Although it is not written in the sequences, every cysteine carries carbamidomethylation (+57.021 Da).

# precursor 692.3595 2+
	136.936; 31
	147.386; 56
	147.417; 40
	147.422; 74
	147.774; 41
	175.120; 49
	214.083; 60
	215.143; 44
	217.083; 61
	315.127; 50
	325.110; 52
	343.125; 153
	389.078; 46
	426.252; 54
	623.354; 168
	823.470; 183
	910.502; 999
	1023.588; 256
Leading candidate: GSSEISSLTSFIR
Conf.: 90%
Modified residues: none; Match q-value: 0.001; Source protein: Protein wntless (LOC113494129, A0A7E5VIF2); Protein positions: 528-540; Precursor neutral mass: 1382.704 Da; Residues the ladder does not order: G1-E4, S7-L8, T9-I12
Marked peaks:
175.12  y1
623.35  y5
823.47  y7
910.50  y8
1023.59  y9
214.08  b3-H2O
343.13  b4-H2O
217.08  int. SE

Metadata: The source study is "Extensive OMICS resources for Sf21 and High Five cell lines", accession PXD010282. Species listed for the study: Spodoptera frugiperda and Trichoplusia ni. The sample: strain: High Five; material: cells; extract: tryptic peptides, high pH reversed-phase prefractionated; method: MaxQuant Andromeda peak list, HCD FTMS. Digestion protease: trypsin. Fragment peaks have been charge-reduced to 1+ wherever their charge could be determined.